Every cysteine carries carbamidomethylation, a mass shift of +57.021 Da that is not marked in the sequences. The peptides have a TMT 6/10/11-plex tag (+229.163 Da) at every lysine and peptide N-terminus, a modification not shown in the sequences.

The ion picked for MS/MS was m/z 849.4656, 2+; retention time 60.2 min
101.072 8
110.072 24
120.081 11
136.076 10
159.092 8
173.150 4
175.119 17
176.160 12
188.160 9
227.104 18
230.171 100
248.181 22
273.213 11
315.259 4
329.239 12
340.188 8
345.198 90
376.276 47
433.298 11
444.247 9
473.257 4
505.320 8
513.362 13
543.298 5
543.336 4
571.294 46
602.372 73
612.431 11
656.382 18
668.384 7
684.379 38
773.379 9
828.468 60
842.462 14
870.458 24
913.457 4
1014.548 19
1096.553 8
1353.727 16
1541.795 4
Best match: DPEIWPEPEK (confidence 0.99)
Modified residues: only the fixed ones
Calculated monoisotopic mass: 1696.9078 Da
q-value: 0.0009
Measured neutral mass: 1696.917 Da
Order not shown by the fragments: P2-E3, P6-E7
Peak annotations: 159.092 -> Imm-W | 227.104 -> internal PE | 230.171 -> cleaved tag | 340.188 -> internal PEI | 345.198 -> b1 | 376.276 -> y1 | 505.320 -> y2 | 543.298 -> a3 | 571.294 -> b3 | 602.372 -> y3 | 656.382 -> a4 | 684.379 -> b4 | 828.468 -> y5 | 842.462 -> a5 | 870.458 -> b5 | 1014.548 -> y6 | 1096.553 -> b7 | 1353.727 -> y9

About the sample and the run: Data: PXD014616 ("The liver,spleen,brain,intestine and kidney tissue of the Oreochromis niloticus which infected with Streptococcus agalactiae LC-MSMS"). This one is from Oreochromis niloticus niloticus. Sample details: fraction: 5. The digest was prepared with trypsin. Instrument used: Q Exactive. Fragmentation used: HCD.